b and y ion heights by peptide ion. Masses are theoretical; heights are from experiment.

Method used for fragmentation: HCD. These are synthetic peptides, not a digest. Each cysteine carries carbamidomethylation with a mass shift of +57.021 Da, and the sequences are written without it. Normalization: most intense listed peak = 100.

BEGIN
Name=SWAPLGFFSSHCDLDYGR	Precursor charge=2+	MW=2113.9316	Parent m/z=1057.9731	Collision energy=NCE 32
│ M/Z │ Rel. Int. │ Annotation │
│ 175.119 │ 7.0 │ y1 │
│ 232.140 │ 7.0 │ y2 │
│ 274.119 │ 34.0 │ b2 │
│ 345.156 │ 10.0 │ b3 │
│ 395.204 │ 50.0 │ y3 │
│ 442.208 │ 5.0 │ b4 │
│ 510.231 │ 7.0 │ y4 │
│ 561.735 │ 3.0 │ y9 2+ │
│ 605.251 │ 3.0 │ y10 2+ │
│ 612.314 │ 1.0 │ b6 │
│ 623.315 │ 20.0 │ y5 │
│ 678.786 │ 7.0 │ y11 2+ │
│ 738.342 │ 8.0 │ y6 │
│ 752.320 │ 8.0 │ y12 2+ │
│ 759.382 │ 1.0 │ b7 │
│ 780.830 │ 34.0 │ y13 2+ │
│ 837.372 │ 12.0 │ y14 2+ │
│ 885.899 │ 100.0 │ y15 2+ │
│ 898.372 │ 18.0 │ y7 │
│ 921.417 │ 32.0 │ y16 2+ │
│ 1035.431 │ 19.0 │ y8 │
│ 1122.463 │ 19.0 │ y9 │
│ 1209.495 │ 34.0 │ y10 │
│ 1356.564 │ 33.0 │ y11 │
│ 1377.604 │ 3.0 │ b12 │
│ 1492.631 │ 1.0 │ b13 │
│ 1503.632 │ 16.0 │ y12 │
│ 1560.654 │ 25.0 │ y13 │
│ 1673.738 │ 8.0 │ y14 │
│ 1720.742 │ 3.0 │ b15 │
│ 1770.790 │ 21.0 │ y15 │
│ 1841.828 │ 3.0 │ y16 │
END

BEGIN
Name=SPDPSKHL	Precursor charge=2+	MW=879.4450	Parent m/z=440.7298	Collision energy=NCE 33
│ M/Z │ Rel. Int. │ Annotation │
│ 132.102 │ 6.0 │ y1 │
│ 185.092 │ 55.0 │ b2 │
│ 269.161 │ 54.0 │ y2 │
│ 291.174 │ 24.0 │ y5 2+ │
│ 300.119 │ 35.0 │ b3 │
│ 348.687 │ 5.0 │ y6 2+ │
│ 375.182 │ 5.0 │ b7 2+ │
│ 397.214 │ 31.0 │ y7 2+ │
│ 484.288 │ 11.0 │ y4 │
│ 581.341 │ 100.0 │ y5 │
│ 612.299 │ 4.0 │ b6 │
│ 696.367 │ 25.0 │ y6 │
│ 793.420 │ 4.0 │ y7 │
END

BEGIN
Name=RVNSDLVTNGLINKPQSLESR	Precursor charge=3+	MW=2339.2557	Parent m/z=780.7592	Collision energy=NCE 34
│ M/Z │ Rel. Int. │ Annotation │
│ 175.119 │ 6.0 │ y1 │
│ 262.151 │ 14.0 │ y2 │
│ 370.220 │ 1.0 │ b3 │
│ 391.194 │ 3.0 │ y3 │
│ 392.719 │ 3.0 │ b7 2+ │
│ 408.714 │ 5.0 │ y7 2+ │
│ 443.243 │ 4.0 │ b8 2+ │
│ 472.762 │ 4.0 │ y8 2+ │
│ 504.278 │ 2.0 │ y4 │
│ 528.775 │ 22.0 │ b10 2+ │
│ 529.783 │ 4.0 │ y9 2+ │
│ 572.279 │ 18.0 │ b5 │
│ 586.325 │ 1.0 │ y10 2+ │
│ 591.310 │ 7.0 │ y5 │
│ 671.378 │ 2.0 │ y12 2+ │
│ 685.363 │ 18.0 │ b6 │
│ 719.368 │ 6.0 │ y6 │
│ 784.431 │ 24.0 │ b7 │
│ 816.421 │ 100.0 │ y7 │
│ 885.479 │ 6.0 │ b8 │
│ 944.516 │ 9.0 │ y8 │
│ 999.522 │ 5.0 │ b9 │
│ 1056.543 │ 27.0 │ b10 │
│ 1058.559 │ 33.0 │ y9 │
│ 1169.627 │ 20.0 │ b11 │
│ 1171.643 │ 17.0 │ y10 │
│ 1282.711 │ 7.0 │ b12 │
│ 1284.727 │ 1.0 │ y11 │
│ 1341.749 │ 3.0 │ y12 │
│ 1396.754 │ 5.0 │ b13 │
│ 1455.791 │ 1.0 │ y13 │
│ 1524.849 │ 1.0 │ b14 │
END

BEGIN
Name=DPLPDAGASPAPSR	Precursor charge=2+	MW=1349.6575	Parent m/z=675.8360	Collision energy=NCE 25
│ M/Z │ Rel. Int. │ Annotation │
│ 213.087 │ 23.0 │ b2 │
│ 326.171 │ 39.0 │ b3 │
│ 359.204 │ 5.0 │ y3 │
│ 423.224 │ 3.0 │ b4 │
│ 513.254 │ 86.0 │ y11 2+ │
│ 527.294 │ 12.0 │ y5 │
│ 538.251 │ 2.0 │ b5 │
│ 569.796 │ 25.0 │ y12 2+ │
│ 609.288 │ 6.0 │ b6 │
│ 614.326 │ 11.0 │ y6 │
│ 618.323 │ 3.0 │ y13 2+ │
│ 666.309 │ 2.0 │ b7 │
│ 685.363 │ 4.0 │ y7 │
│ 737.346 │ 3.0 │ b8 │
│ 742.384 │ 16.0 │ y8 │
│ 813.421 │ 10.0 │ y9 │
│ 824.378 │ 3.0 │ b9 │
│ 928.448 │ 7.0 │ y10 │
│ 992.468 │ 2.0 │ b11 │
│ 1025.501 │ 100.0 │ y11 │
│ 1138.585 │ 4.0 │ y12 │
END

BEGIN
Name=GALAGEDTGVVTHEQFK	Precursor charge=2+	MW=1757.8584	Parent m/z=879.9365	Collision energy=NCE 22
│ M/Z │ Rel. Int. │ Annotation │
│ 147.113 │ 6.2 │ y1 │
│ 242.150 │ 26.1 │ b3 │
│ 294.181 │ 12.3 │ y2 │
│ 313.187 │ 20.0 │ b4 │
│ 370.208 │ 7.7 │ b5 │
│ 422.240 │ 7.7 │ y3 │
│ 499.251 │ 13.8 │ b6 │
│ 551.282 │ 13.8 │ y4 │
│ 614.278 │ 20.0 │ b7 │
│ 630.815 │ 1.5 │ y11 2+ │
│ 688.341 │ 16.9 │ y5 │
│ 695.336 │ 7.7 │ y12 2+ │
│ 715.326 │ 13.8 │ b8 │
│ 723.847 │ 35.4 │ y13 2+ │
│ 733.350 │ 3.1 │ b15 2+ │
│ 759.365 │ 55.4 │ y14 2+ │
│ 772.347 │ 6.2 │ b9 │
│ 789.389 │ 41.5 │ y6 │
│ 806.884 │ 12.3 │ b16 2+ │
│ 815.907 │ 41.5 │ y15 2+ │
│ 871.416 │ 100.0 │ b10 │
│ 888.457 │ 41.5 │ y7 │
│ 970.484 │ 15.4 │ b11 │
│ 987.526 │ 7.7 │ y8 │
│ 1044.547 │ 26.1 │ y9 │
│ 1071.532 │ 6.2 │ b12 │
│ 1145.595 │ 27.7 │ y10 │
│ 1208.591 │ 6.2 │ b13 │
│ 1260.622 │ 20.0 │ y11 │
│ 1337.633 │ 6.2 │ b14 │
│ 1389.664 │ 6.2 │ y12 │
│ 1446.686 │ 24.6 │ y13 │
│ 1465.692 │ 6.2 │ b15 │
│ 1517.723 │ 6.2 │ y14 │
│ 1612.760 │ 3.1 │ b16 │
END

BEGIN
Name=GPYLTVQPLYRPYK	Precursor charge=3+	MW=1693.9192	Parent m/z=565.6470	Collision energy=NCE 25
│ M/Z │ Rel. Int. │ Annotation │
│ 147.113 │ 3.0 │ y1 │
│ 155.081 │ 38.0 │ b2 │
│ 318.145 │ 42.0 │ b3 │
│ 407.229 │ 2.0 │ y3 │
│ 431.229 │ 11.0 │ b4 │
│ 468.769 │ 19.0 │ y7 2+ │
│ 532.277 │ 6.0 │ b5 │
│ 532.798 │ 10.0 │ y8 2+ │
│ 563.330 │ 3.0 │ y4 │
│ 582.332 │ 21.0 │ y9 2+ │
│ 631.345 │ 4.0 │ b6 │
│ 632.856 │ 100.0 │ y10 2+ │
│ 689.398 │ 75.0 │ y11 2+ │
│ 726.393 │ 6.0 │ y5 │
│ 759.404 │ 2.0 │ b7 │
│ 770.930 │ 59.0 │ y12 2+ │
│ 839.477 │ 2.0 │ y6 │
│ 936.530 │ 40.0 │ y7 │
│ 1064.589 │ 5.0 │ y8 │
END